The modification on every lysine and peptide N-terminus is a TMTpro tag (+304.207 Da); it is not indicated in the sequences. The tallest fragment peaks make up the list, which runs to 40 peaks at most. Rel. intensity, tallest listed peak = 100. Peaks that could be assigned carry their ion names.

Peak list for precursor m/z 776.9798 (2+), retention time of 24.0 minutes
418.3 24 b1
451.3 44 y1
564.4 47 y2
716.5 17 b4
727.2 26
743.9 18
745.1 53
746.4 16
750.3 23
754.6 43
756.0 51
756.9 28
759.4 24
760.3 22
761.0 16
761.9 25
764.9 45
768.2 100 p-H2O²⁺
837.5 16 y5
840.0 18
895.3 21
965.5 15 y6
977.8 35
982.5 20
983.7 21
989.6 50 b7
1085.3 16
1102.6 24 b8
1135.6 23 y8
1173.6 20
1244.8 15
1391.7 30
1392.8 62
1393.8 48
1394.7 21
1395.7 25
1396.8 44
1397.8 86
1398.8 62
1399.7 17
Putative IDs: {"LGLQASDIK": "secure, 98%"}
Formula: C57[13C]14H123N13[15N]4O20
Error: -2.0 ppm
Backbone bonds with an ion: 5 of 8
Organism: Homo sapiens
Observed mass: 1551.945 Da

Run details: The sample is from Homo sapiens. The sample: strain: HEK293T; material: cultured cells; extract: AHA-labelled newly synthesized proteins, streptavidin enrichment. The enzyme used for digestion was trypsin. Recorded with CID fragmentation (instrument: Orbitrap Fusion Lumos). Low-resolution MS/MS; allow 0.5 m/z on fragment masses.